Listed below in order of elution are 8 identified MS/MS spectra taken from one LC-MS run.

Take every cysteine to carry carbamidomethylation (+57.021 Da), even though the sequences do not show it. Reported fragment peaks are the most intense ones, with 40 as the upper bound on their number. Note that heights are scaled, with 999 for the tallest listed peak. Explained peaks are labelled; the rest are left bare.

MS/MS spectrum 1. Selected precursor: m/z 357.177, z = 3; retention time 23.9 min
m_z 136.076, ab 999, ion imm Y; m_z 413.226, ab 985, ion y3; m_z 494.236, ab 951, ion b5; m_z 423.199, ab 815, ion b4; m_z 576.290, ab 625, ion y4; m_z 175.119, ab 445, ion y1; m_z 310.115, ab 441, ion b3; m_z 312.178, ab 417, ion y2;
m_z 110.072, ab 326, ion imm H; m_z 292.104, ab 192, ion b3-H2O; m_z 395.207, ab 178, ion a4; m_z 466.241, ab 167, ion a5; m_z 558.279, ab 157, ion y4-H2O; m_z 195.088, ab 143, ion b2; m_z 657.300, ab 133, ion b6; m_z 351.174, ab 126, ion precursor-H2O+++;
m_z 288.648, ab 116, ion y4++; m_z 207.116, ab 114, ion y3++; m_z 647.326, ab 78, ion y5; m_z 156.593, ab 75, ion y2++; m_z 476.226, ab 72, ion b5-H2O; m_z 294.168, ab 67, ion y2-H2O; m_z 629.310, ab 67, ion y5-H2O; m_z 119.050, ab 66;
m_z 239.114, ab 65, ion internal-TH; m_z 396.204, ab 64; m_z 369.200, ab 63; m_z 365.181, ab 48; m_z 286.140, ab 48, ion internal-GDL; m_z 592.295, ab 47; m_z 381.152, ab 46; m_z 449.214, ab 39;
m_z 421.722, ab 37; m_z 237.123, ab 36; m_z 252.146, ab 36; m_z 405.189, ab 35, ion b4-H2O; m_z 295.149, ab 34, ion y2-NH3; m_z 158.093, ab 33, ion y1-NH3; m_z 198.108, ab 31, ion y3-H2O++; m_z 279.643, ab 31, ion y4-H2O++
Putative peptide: HGDLAYTHR
Match confidence: 99%
PTMs: none
Protein: Sorting nexin-15 (SNX15, Q9NRS6)

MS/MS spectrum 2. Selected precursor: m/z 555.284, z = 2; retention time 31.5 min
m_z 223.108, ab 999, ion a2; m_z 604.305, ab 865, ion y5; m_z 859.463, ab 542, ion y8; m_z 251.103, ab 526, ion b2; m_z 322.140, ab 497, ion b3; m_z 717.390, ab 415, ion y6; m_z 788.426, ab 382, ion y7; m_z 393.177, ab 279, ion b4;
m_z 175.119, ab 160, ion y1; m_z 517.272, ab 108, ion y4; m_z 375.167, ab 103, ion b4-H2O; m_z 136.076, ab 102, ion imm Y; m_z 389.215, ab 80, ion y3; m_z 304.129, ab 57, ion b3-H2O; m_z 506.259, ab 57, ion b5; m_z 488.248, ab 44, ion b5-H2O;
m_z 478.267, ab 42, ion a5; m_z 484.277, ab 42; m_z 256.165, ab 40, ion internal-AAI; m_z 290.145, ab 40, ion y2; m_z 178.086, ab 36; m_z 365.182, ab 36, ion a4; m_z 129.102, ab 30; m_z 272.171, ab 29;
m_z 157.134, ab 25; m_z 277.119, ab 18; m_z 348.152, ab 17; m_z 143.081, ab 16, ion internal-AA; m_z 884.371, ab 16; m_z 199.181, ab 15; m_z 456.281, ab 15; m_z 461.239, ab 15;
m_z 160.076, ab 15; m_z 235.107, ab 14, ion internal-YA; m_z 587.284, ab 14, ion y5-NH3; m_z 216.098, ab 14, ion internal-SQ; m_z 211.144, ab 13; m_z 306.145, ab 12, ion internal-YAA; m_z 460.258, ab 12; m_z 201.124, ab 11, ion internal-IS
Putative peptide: SYAAISQVDR
Match confidence: 99%
PTMs: none
Protein: Clathrin light chain A (CLTA, P09496)

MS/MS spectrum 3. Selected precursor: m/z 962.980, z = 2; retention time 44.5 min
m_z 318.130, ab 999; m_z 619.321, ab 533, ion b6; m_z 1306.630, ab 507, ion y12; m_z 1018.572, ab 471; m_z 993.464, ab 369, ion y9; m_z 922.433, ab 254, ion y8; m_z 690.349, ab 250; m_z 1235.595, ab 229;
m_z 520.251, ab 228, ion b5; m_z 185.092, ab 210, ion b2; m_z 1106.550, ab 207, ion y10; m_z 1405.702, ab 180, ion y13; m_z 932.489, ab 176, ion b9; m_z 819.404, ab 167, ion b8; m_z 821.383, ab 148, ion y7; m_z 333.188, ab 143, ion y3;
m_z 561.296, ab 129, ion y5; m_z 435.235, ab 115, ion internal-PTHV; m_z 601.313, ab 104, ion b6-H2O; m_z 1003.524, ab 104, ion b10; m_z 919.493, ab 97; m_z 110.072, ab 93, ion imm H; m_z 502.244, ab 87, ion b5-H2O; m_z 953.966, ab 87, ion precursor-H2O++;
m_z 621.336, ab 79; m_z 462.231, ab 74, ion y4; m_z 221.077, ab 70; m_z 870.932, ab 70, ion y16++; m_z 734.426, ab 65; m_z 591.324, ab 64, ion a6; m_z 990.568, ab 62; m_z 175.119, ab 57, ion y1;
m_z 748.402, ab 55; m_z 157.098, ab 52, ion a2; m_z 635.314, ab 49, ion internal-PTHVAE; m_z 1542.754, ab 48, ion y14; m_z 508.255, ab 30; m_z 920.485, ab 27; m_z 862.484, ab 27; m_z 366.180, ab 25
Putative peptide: PSPTHVAELATMEVESAR
Match confidence: 99%
PTMs: none
Protein: Sorting nexin-15 (SNX15, Q9NRS6)

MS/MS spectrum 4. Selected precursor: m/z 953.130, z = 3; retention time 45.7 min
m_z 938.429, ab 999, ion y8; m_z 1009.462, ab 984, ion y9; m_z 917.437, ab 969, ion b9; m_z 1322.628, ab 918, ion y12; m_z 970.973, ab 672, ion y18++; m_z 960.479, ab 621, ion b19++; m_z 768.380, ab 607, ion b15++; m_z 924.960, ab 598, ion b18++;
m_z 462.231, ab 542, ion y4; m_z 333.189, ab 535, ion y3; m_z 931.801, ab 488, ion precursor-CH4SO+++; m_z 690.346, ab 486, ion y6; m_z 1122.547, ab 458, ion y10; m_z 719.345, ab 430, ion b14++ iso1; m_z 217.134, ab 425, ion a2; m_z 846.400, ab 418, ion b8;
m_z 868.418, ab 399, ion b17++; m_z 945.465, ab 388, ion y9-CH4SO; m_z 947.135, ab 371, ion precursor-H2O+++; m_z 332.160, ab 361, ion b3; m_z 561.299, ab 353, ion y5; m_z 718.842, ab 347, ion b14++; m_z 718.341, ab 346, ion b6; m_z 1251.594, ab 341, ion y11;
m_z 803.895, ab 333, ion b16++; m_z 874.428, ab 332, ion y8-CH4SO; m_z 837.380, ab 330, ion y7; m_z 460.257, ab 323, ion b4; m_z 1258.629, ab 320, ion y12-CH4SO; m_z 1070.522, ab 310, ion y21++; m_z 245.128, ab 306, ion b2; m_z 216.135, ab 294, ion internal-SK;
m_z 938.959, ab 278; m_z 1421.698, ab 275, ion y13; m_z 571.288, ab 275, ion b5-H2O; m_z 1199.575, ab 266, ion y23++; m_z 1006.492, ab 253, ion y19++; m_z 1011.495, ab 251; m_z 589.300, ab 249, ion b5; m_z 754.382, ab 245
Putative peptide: PFSKEEGAAPSPTHVAELATM(+15.99)EVESAR
Match confidence: 99%
PTMs: oxidation on M21
Protein: Sorting nexin-15 (SNX15, Q9NRS6)

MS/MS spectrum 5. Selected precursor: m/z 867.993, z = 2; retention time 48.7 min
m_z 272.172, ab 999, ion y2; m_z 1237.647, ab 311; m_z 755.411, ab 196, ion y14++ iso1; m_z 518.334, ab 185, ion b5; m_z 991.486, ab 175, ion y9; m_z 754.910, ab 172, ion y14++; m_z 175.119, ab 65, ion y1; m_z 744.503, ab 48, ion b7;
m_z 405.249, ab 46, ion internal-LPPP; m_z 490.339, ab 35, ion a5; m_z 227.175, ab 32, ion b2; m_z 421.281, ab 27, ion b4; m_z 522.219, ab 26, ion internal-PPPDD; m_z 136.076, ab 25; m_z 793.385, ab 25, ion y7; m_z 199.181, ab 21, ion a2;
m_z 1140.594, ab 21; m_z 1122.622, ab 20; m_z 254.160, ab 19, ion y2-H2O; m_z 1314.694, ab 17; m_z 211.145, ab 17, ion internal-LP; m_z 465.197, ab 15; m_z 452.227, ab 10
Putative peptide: ILPPPLIPTPPPDDPR
Match confidence: 90%
PTMs: none
Protein: Sorting nexin-15 (SNX15, Q9NRS6)

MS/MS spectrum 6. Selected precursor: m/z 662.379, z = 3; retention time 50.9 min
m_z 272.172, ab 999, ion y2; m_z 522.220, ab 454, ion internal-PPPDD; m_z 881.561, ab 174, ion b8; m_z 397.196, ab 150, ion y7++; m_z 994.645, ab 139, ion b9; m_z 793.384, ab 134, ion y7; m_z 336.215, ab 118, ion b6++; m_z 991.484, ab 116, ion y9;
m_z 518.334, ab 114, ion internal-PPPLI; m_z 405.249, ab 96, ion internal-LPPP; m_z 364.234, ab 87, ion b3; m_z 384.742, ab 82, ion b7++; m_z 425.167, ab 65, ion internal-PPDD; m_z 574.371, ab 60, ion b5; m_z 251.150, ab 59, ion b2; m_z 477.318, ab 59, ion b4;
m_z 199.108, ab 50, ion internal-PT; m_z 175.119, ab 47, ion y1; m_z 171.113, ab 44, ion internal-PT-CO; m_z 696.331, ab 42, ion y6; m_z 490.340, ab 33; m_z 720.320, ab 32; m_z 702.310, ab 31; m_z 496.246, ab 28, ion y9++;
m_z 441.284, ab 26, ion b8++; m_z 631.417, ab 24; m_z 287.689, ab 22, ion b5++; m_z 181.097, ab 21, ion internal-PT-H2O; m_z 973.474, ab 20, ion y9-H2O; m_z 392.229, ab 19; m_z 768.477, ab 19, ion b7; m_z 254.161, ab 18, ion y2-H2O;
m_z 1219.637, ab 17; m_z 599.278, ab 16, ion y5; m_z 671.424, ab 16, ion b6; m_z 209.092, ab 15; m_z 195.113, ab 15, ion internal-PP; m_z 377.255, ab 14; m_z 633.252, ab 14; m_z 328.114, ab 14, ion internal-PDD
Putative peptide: LHILPPPLIPTPPPDDPR
Match confidence: 99%
PTMs: none
Protein: Sorting nexin-15 (SNX15, Q9NRS6)

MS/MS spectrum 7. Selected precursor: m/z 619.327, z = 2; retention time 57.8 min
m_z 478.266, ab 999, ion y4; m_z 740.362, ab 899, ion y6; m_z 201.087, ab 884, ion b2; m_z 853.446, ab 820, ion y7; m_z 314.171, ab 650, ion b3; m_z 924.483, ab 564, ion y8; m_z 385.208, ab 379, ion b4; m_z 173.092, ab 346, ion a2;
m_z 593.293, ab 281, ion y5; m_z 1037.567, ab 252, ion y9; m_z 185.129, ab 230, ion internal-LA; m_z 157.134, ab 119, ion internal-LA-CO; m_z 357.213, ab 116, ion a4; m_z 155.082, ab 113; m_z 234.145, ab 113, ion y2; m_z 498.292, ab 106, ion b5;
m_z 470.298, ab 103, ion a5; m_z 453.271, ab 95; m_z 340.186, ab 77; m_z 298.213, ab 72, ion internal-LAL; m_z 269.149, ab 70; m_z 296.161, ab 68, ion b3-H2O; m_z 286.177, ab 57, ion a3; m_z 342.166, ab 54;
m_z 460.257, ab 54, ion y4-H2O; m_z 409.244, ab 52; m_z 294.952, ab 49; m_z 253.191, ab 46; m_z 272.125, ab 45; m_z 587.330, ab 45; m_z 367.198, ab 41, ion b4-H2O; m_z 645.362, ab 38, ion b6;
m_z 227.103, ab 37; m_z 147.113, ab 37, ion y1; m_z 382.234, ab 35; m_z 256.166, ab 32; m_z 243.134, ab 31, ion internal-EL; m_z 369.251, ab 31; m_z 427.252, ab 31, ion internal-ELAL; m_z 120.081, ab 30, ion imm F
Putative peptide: AELALFDPFSK
Match confidence: 99%
PTMs: none
Protein: Sorting nexin-15 (SNX15, Q9NRS6)

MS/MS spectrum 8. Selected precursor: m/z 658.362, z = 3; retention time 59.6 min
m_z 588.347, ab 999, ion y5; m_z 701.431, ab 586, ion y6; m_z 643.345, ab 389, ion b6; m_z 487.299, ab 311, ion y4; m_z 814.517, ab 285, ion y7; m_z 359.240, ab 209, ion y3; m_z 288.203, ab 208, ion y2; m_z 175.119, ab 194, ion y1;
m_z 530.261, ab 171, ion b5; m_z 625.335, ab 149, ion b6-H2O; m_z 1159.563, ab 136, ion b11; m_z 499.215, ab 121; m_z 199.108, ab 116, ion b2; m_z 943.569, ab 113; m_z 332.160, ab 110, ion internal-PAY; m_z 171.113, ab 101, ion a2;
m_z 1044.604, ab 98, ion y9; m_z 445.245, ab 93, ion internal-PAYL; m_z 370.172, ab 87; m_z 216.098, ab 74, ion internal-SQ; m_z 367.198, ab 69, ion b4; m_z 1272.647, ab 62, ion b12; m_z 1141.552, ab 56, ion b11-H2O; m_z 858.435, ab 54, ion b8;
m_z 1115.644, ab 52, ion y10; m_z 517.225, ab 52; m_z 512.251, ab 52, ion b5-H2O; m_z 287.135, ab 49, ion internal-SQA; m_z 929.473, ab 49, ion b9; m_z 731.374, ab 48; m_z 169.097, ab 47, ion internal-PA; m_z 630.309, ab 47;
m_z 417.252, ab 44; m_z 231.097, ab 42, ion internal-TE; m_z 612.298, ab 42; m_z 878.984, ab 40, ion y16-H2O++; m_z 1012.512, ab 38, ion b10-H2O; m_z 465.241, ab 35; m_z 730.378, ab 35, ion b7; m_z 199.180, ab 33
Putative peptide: PTPAYLSQATELITQALR
Match confidence: 99%
PTMs: none
Protein: Sorting nexin-15 (SNX15, Q9NRS6)

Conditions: Species: Homo sapiens. The peptide ions were fragmented by HCD.